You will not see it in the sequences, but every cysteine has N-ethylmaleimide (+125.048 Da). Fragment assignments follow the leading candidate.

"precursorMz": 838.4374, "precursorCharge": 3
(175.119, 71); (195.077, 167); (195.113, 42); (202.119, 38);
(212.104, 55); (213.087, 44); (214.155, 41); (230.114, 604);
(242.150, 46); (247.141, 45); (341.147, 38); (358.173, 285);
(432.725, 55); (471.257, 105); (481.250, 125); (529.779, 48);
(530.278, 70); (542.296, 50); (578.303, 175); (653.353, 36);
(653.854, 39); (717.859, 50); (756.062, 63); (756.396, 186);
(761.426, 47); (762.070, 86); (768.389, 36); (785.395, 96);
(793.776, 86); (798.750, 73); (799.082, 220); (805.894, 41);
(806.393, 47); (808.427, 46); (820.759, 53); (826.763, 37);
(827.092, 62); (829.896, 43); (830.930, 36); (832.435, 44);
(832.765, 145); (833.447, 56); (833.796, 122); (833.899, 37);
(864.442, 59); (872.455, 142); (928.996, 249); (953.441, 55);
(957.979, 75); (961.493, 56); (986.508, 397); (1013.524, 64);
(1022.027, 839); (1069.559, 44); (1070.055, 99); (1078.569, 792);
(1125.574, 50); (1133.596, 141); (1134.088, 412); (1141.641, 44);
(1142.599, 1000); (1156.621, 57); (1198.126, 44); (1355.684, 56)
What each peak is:
202.119 a2
212.104 b2-H2O
213.087 b2-NH3
214.155 internal-QL-CO
230.114 b2
242.150 internal-QL
341.147 b3-NH3
358.173 b3
471.257 b4
542.296 b5
762.070 y20+++
808.427 y14++
832.435 parent-H2O+++
832.765 parent-NH3+++
872.455 y15++
928.996 y16++
986.508 y17++
1013.524 y18-NH3++
1022.027 y18++
1069.559 y19-H2O++
1070.055 y19-NH3++
1078.569 y19++
1133.596 y20-H2O++
1134.088 y20-NH3++
1142.599 y20++
1198.126 y21-NH3++
Peptide: TQQLADIQTANEERDRLAALEK
Est. probability: 90%
Alternatives: none close
Monoisotopic mass: 2512.2881 Da; Explained intensity: 68%; Backbone bonds with an ion: 7 of 21; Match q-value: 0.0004; Organism: Drosophila melanogaster; Order taken from the database: T1-Q2, T9-K22

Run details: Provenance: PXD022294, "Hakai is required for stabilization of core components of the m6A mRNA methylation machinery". The sample material stems from Drosophila melanogaster. Conditions of this sample: strain: S2R+; material: cells; genotype: control knockdown (lacZ dsRNA). Proteins were subjected to digestion with trypsin. Peptides were fragmented with HCD and the spectra were recorded on Q Exactive Plus.